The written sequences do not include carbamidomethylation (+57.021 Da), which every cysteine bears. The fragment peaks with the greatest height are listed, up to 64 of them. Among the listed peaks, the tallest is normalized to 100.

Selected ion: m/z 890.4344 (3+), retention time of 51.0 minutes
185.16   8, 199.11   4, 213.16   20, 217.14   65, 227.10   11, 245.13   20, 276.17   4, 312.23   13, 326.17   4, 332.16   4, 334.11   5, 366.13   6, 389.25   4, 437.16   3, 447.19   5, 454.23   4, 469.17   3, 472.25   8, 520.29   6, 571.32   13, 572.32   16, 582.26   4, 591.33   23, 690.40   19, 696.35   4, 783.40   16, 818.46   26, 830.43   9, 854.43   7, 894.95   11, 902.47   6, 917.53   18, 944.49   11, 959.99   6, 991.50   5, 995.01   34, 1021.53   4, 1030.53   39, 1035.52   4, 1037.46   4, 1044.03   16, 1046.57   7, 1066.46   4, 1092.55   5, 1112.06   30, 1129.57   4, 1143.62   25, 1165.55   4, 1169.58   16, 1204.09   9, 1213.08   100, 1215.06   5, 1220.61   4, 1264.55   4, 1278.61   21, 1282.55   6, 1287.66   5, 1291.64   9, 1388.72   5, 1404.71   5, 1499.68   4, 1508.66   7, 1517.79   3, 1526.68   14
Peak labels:
ion	m/z
y2 +TR	276.17
y3 +L	389.25
y4 +M	520.29
y5 +A	591.33
y6 +V	690.40
y7 +Q	818.46
y8 +V	917.53
y9 +E	1046.57
y10 +P	1143.62
y10(2+)	572.32
y12 +GS	1287.66
y13 +T	1388.72
y15(2+) +RD	830.43
y16(2+) +E	894.95
y17(2+) +V	944.49
y18(2+) +T	995.01
y19(2+) +A	1030.53
y20(2+) +Y	1112.06
y21(2+) +D	1169.58
y22(2+) +S	1213.08
y23(2+) +M	1278.61
b2 +IM	245.13
b3 +S	332.16
b4 +D	447.19
b14	1526.68
y19-H2O(2+)	1021.53
y22-H2O(2+)	1204.09
b11-NH3	1264.55
b14-H2O	1508.66
a2	217.14
internal PE-CO	199.11
internal PE	227.10
internal PEV	326.17
internal MSD	334.11
internal SDY	366.13
internal SDYA	437.16
internal PEVQ	454.23
Leading candidate: IMSDYATVERDTGSPEVQVAMLTR (very high)
Modified residues: none; Elemental formula: C112H185N31O40S2; Bond coverage: 20 of 23; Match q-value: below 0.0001; Precursor neutral mass: 2668.281 Da

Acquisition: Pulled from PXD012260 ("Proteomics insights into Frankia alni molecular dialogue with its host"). Sample origin: Frankia alni ACN14a. Experimental condition: strain: ACN14a. The sample was digested using trypsin. Source instrument: Q Exactive.